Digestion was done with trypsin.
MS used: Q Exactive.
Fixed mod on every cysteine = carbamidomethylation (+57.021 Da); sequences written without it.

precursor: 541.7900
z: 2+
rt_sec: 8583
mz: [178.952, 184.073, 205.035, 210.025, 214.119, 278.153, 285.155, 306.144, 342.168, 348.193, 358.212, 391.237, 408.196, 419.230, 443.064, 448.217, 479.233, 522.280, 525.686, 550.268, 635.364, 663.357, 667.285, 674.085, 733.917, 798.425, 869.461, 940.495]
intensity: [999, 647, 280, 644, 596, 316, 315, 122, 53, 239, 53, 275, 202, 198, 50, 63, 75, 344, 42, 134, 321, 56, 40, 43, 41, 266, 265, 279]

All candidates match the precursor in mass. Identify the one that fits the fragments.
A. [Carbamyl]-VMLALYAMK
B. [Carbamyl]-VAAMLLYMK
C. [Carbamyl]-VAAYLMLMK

Choose C, [Carbamyl]-VAAYLMLMK.

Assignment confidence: 0.85
Fragment annotation: 214.119 b2, 278.153 y2, 285.155 b3, 306.144 int(AAY), 348.193 int(AYL), 358.212 int(LML), 391.237 y3, 408.196 int(YLM), 419.230 int(AAYL), 448.217 b4, 479.233 int(AYLM), 522.280 y4, 635.364 y5, 798.425 y6, 869.461 y7, 940.495 y8